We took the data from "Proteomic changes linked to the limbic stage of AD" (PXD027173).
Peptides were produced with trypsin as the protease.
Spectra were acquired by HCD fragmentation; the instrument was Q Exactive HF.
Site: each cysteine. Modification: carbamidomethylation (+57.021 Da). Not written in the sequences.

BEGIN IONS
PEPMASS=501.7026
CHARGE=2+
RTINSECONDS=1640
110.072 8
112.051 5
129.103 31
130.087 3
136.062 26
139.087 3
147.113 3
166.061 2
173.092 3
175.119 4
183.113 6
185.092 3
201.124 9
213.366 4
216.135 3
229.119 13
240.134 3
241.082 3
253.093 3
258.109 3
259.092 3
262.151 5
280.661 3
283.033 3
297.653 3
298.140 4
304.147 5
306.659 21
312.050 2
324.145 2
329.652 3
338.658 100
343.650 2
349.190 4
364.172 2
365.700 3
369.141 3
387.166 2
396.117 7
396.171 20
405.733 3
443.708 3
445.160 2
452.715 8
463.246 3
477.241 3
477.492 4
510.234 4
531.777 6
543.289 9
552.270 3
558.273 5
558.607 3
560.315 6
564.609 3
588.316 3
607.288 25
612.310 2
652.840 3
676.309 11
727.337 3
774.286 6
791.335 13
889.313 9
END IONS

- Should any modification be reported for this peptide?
  Yes. What should be reported: phosphorylation on S3 and oxidation on M6.

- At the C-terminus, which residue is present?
  Arginine [R].

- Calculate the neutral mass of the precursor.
  Subtract 1.00728 from the m/z and multiply the result by 2: 1001.391 Da.

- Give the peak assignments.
  175.119 is y1; 262.151 is y2; 510.234 is y4; 607.288 is y5; 304.147 is y5^2+; 774.286 is y6; 889.313 is y7; 445.160 is y7^2+; 229.119 is b2; 396.117 is b3; 543.289 is y5-CH4SO; 676.309 is y6-H3PO4; 338.658 is y6-H3PO4^2+; 791.335 is y7-H3PO4; 396.171 is y7-H3PO4^2+; 298.140 is b3-H3PO4; 201.124 is a2; 452.715 is precursor-H3PO4^2+; 283.033 is internal DS(+79.97)

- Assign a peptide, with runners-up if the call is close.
  LDS(+79.97)PTM(+15.99)SR
Confidence: 99%